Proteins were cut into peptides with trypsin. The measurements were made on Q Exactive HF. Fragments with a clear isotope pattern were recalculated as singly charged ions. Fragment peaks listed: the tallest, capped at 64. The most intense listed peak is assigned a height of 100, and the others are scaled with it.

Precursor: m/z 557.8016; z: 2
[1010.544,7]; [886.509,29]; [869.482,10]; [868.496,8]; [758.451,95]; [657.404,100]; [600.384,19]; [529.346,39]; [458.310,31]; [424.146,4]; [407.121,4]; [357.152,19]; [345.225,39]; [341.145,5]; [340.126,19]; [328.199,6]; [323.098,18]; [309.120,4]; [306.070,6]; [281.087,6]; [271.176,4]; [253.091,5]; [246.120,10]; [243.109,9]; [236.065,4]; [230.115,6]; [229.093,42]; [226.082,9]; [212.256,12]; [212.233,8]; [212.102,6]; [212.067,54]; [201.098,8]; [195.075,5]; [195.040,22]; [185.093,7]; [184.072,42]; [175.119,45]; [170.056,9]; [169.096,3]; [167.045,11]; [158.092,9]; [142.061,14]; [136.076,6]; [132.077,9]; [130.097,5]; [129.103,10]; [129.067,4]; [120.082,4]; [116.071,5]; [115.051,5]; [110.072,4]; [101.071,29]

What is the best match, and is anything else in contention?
{"NNQTGAALGIR": 0.99}

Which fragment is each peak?
657.404 (y7), 758.451 (y8), 212.067 (b2-17), 175.119 (y1), 229.093 (b2), 529.346 (y5), 345.225 (y3), 458.310 (y4), 886.509 (y9), 101.071 (immonium Q), 340.126 (b3-17), 357.152 (b3), 600.384 (y6), 869.482 (y9-17), 243.109 (NQ internal), 158.092 (y1-17), 201.098 (a2), 868.496 (y9-18), 212.102 (QT-18 internal), 230.115 (QT internal), 328.199 (y3-17), 271.176 (y2-17), 129.067 (GA internal)

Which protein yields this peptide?
Porin (H16_A0083, Q0KFI6), residues 352 to 362.

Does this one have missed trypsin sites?
No.

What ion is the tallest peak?
What appears at m/z 657.404 is y7, namely the last 7 residues (GAALGIR), charge 1+.